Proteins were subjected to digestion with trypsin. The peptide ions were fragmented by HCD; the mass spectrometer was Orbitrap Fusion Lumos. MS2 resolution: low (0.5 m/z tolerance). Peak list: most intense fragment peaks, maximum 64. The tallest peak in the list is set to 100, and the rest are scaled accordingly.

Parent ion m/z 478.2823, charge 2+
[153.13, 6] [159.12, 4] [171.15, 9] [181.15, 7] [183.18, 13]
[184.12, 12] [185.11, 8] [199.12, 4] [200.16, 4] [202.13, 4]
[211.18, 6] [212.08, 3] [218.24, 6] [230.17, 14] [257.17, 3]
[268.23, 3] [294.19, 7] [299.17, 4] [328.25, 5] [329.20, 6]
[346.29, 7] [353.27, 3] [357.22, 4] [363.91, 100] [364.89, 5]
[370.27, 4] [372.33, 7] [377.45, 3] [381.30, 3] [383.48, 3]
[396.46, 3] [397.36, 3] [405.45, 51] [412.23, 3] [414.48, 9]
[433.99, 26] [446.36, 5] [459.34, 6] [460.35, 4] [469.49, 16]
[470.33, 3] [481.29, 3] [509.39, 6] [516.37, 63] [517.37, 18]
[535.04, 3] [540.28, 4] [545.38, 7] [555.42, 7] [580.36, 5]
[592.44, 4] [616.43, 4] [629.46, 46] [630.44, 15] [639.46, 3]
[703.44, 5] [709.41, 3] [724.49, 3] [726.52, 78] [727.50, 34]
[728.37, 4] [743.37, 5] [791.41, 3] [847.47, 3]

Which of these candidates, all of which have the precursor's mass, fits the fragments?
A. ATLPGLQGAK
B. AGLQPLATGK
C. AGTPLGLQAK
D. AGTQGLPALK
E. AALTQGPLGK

Best fit: C
Per candidate, the matched b and y ions number 3 for A, 4 for B, 9 for C, 4 for D and 3 for E.

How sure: 0.99
Explained peaks:
218.24 y2 +AK
346.29 y3 +Q
459.34 y4 +L
516.37 y5 +G
629.46 y6 +L
726.52 y7 +P
363.91 y7 2+
414.48 y8 2+ +T
230.17 b3 +AGT
328.25 y3-H2O
329.20 y3-NH3
405.45 y8-H2O 2+
433.99 y9-H2O 2+
592.44 b7-H2O
791.41 b9-H2O
202.13 a3
299.17 a4
469.49 parent-H2O 2+
517.37 y5 isotope
630.44 y6 isotope
727.50 y7 isotope